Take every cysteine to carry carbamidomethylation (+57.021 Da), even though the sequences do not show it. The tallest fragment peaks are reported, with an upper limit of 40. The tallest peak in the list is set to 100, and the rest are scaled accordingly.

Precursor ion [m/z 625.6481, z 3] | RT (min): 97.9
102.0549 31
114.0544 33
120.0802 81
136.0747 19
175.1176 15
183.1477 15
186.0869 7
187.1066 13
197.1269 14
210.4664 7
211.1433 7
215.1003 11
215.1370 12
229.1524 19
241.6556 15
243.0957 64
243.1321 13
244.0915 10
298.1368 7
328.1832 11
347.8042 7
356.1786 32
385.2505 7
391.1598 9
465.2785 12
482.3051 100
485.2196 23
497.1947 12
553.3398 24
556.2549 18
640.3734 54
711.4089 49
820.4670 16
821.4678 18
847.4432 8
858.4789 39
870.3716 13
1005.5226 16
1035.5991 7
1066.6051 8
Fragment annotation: 175.1176 -> y1, 385.2505 -> y3, 482.3051 -> y4, 241.6556 -> y4++, 553.3398 -> y5, 640.3734 -> y6, 711.4089 -> y7, 858.4789 -> y8, 114.0544 -> b1, 243.0957 -> b2, 356.1786 -> b3, 485.2196 -> b4, 556.2549 -> b5, 870.3716 -> b8, 465.2785 -> y4-NH3, 215.1003 -> a2, 328.1832 -> a3, 183.1477 -> int(PL-CO), 186.0869 -> int(AN), 211.1433 -> int(PL), 215.1370 -> int(EL-CO), 243.1321 -> int(EL), 244.0915 -> int(NE), 391.1598 -> int(NEF), 102.0549 -> Imm-E, 120.0802 -> Imm-F
Leading candidate: [Acetyl]-AELEAANEFFASAPPLR, probability 99%
Molecular formula: C85H127N21O27
Precursor error: +0.8 ppm
Intensity explained: 80%
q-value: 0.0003

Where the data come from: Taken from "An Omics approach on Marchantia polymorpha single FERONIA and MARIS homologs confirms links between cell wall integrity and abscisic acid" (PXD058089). Derived from Marchantia polymorpha. Conditions of this sample: run type: fraction series; material: thallus with rhizoids; pooled conditions: Tak-1, Tak-2, Mpfer-1, Mpmri-1; extract: strong cation exchange fractionation; fraction: SCX fraction 5. Proteins were proteolysed with trypsin. Tandem mass spectra were obtained on Q Exactive Plus by means of HCD fragmentation.